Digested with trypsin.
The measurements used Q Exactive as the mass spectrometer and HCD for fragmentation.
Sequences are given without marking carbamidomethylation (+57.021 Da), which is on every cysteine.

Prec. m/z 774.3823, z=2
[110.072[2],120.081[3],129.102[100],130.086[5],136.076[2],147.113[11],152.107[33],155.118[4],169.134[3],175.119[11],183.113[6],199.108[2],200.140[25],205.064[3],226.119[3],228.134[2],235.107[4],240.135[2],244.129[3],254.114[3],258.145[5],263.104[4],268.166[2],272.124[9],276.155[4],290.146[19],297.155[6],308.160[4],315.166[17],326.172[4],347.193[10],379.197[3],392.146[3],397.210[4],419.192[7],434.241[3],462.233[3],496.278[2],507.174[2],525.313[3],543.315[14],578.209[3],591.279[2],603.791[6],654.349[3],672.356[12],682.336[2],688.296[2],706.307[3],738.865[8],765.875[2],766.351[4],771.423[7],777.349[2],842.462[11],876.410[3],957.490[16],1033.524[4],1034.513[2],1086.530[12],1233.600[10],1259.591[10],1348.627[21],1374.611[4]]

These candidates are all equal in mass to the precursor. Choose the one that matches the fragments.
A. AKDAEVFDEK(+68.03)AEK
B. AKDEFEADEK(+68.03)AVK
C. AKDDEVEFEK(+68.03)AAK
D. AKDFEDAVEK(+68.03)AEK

Answer: D, AKDFEDAVEK(+68.03)AEK.

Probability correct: 0.99
Identified fragments: 147.113 y1 | 276.155 y2 | 347.193 y3 | 543.315 y4 | 672.356 y5 | 771.423 y6 | 842.462 y7 | 957.490 y8 | 1086.530 y9 | 1233.600 y10 | 1348.627 y11 | 738.865 y12++ | 200.140 b2 | 315.166 b3 | 462.233 b4 | 591.279 b5 | 706.307 b6 | 777.349 b7 | 876.410 b8 | 129.102 y1-H2O | 130.086 y1-NH3 | 258.145 y2-H2O | 654.349 y5-H2O | 183.113 b2-NH3 | 297.155 b3-H2O | 688.296 b6-H2O | 434.241 a4 | 765.875 prec-NH3++ | 235.107 int. DF-CO | 244.129 int. KD | 263.104 int. DF | 268.166 int. K(+68.03)A | 308.160 int. EK(+68.03)-H2O | 326.172 int. EK(+68.03) | 379.197 int. EK(+68.03)A-H2O | 392.146 int. DFE | 397.210 int. EK(+68.03)A | 496.278 int. AVEK(+68.03) | 507.174 int. DFED | 120.081 Imm-F